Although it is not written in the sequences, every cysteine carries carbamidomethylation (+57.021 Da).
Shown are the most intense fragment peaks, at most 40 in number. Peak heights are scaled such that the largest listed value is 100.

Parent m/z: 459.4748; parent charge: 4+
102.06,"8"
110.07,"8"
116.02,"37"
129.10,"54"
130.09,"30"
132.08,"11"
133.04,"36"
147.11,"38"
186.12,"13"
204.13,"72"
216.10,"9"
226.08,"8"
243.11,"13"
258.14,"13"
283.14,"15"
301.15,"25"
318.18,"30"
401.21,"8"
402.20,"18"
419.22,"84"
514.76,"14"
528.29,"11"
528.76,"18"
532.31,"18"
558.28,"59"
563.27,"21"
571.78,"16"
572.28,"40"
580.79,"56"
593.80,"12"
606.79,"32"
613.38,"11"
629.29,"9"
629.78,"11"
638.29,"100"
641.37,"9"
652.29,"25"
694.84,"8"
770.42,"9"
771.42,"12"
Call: NQVRRCQGGSCITNGK 99%
Modifications: only the fixed ones | Calculated mass: 1833.8686 Da | Precursor mass error: +0.8 ppm | Cleavages seen: 8 of 15 | Taxon: Mus musculus
Fragment matches: 129.10 -> y1-H2O | 130.09 -> y1-NH3 | 133.04 -> imm. C(cam) | 147.11 -> y1 | 186.12 -> y2-H2O | 204.13 -> y2 | 216.10 -> TN internal | 226.08 -> b2-NH3 | 243.11 -> b2 | 258.14 -> y5-NH3^2 | 301.15 -> y3-NH3 | 318.18 -> y3 | 401.21 -> y4-H2O | 402.20 -> y4-NH3 | 419.22 -> y4 | 528.76 -> b9^2 | 532.31 -> y5 | 563.27 -> b10-H2O^2 | 572.28 -> b10^2 | 652.29 -> b11^2

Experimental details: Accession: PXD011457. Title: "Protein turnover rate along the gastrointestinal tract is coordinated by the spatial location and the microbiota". Source organism: Mus musculus. Conditions of this sample: fraction: SAX fraction pH 11. The digest was prepared with trypsin. For these spectra the fragmentation method was HCD.